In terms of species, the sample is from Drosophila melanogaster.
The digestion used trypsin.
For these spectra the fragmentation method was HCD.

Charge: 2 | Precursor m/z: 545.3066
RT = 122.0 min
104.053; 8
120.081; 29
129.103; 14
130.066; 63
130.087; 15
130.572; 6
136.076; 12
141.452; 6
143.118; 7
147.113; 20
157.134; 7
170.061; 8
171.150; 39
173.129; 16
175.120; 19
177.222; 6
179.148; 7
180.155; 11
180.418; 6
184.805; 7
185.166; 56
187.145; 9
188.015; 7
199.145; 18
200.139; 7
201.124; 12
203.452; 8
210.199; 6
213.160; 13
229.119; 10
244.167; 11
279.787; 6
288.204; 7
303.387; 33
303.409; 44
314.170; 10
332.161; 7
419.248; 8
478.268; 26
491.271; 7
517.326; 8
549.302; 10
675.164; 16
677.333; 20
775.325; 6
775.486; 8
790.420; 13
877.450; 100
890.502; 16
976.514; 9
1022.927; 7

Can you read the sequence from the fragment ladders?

The 2+ precursor ion, m/z 545.3066, has neutral mass 1088.599 Da.

y ions, from the C-terminus, starting at water plus a proton (19.018):
y1 175.120: +156.102 = R
y2 288.204: +113.084 = L/I
y3 419.248: +131.044 = M
y5 677.333: +258.085 = possibly E + E
y6 790.420: +113.087 = L/I
y7 877.450: +87.030 = S
y8 976.514: +99.064 = V
The gap from the last y ion to the whole peptide (MH+) is 113.09, which corresponds to L/I

That gives LVSL[gap 258.085]MLR; these steps do not settle the rest. Mass does not tell L from I, so L stands for either.

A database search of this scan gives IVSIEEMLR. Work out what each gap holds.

- EE: calculated 258.085, observed 258.085
Whole peptide: calculated 1088.590 Da, measured 1088.599.

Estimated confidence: near certain
Peak assignments: imm(M) = 104.053; y1+ = 175.120; a2+ = 185.166; b2+ = 213.160; y2+ = 288.204; y3+ = 419.248; y5+ = 677.333; y6+ = 790.420; y7+ = 877.450; y8+ = 976.514